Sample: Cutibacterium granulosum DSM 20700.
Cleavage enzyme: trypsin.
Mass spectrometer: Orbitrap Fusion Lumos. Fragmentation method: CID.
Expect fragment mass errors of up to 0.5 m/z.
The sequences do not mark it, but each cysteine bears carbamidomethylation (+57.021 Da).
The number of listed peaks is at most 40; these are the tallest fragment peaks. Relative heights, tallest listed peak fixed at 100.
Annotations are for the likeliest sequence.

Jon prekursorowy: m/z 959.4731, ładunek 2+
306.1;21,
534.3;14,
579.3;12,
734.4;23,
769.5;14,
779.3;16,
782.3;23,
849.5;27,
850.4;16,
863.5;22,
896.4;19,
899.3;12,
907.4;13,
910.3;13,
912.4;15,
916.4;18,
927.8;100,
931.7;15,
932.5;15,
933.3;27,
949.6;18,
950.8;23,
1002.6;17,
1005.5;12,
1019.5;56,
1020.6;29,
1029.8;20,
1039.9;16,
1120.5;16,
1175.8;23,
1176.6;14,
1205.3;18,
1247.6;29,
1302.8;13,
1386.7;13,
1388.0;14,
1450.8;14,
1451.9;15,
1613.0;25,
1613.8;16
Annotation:
  306.1 y2 +MR
  534.3 y4 +LD
  734.4 y6 +SI
  849.5 y7 +D
  1019.5 y9 +AV
  1175.8 y11 +GV
  1450.8 y14 +GM(ox)A
  910.3 y18^2
  899.3 b10
  1613.0 b17
  1002.6 y9-NH3
  782.3 b9-H2O
  950.8 p-H2O^2
  850.4 y7 iso1
  1020.6 y9 iso1
  1176.6 y11 iso1
  1451.9 y14 iso1
Candidate: VPGDVGM(ox)AGVAVDSILDMR (confidence 0.90)
PTMs: oxidation on M7 | Precursor error: -1.0 ppm | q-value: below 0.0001 | From protein: methylmalonyl-CoA mutase (H641_07687, U1GFN7) | Residues: 132-150 | Taxon: Cutibacterium granulosum | Observed mass: 1916.932 Da